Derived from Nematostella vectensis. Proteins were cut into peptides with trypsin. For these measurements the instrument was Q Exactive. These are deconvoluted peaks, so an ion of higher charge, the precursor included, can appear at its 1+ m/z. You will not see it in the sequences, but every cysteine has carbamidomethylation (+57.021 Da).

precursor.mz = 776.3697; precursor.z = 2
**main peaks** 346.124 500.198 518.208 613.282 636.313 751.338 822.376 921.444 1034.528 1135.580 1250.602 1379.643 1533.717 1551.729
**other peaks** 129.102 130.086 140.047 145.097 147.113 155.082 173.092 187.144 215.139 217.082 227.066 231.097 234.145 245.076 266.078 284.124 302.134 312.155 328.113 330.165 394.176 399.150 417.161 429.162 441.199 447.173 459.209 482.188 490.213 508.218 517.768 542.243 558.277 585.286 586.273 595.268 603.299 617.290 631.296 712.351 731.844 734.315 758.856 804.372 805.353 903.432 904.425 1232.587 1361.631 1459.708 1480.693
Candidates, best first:
1. ATEDTIVADKNCSK	99%
Chemical formula: C62H106N18O26S
Calculated mass: 1550.7246 Da
Error: +0.1 ppm
Matched intensity: 91%
Bond coverage: 13 of 13
Species: Nematostella vectensis
Observed mass: 1550.725 Da
Order not shown by the fragments: none
Ion assignments: 147.113 is y1 +K | 234.145 is y2 +S | 394.176 is y3 +C | 508.218 is y4 +N | 636.313 is y5 +K | 751.338 is y6 +D | 822.376 is y7 +A | 921.444 is y8 +V | 1034.528 is y9 +I | 517.768 is y9(2+) | 1135.580 is y10 +T | 1250.602 is y11 +D | 1379.643 is y12 +E | 1480.693 is y13 +T | 173.092 is b2 +AT | 302.134 is b3 +E | 417.161 is b4 +D | 518.208 is b5 +T | 631.296 is b6 +I | 129.102 is y1-H2O | 130.086 is y1-NH3 | 490.213 is y4-H2O | 734.315 is y6-NH3 | 804.372 is y7-H2O | 805.353 is y7-NH3 | 903.432 is y8-H2O | 904.425 is y8-NH3 | 1232.587 is y11-H2O | 617.290 is y11-NH3(2+) | 1361.631 is y12-H2O | 731.844 is y13-H2O(2+) | 155.082 is b2-H2O | 284.124 is b3-H2O | 399.150 is b4-H2O | 500.198 is b5-H2O | 613.282 is b6-H2O | 712.351 is b7-H2O | 145.097 is a2 | 603.299 is a6 | 1551.729 is precursor | 187.144 is int TI-CO | 215.139 is int TI | 217.082 is int DT | 227.066 is int ED-H2O | 231.097 is int TE | 245.076 is int ED | 312.155 is int DTI-H2O | 328.113 is int TED-H2O | 330.165 is int DTI | 346.124 is int TED | 447.173 is int TEDT | 459.209 is int EDTI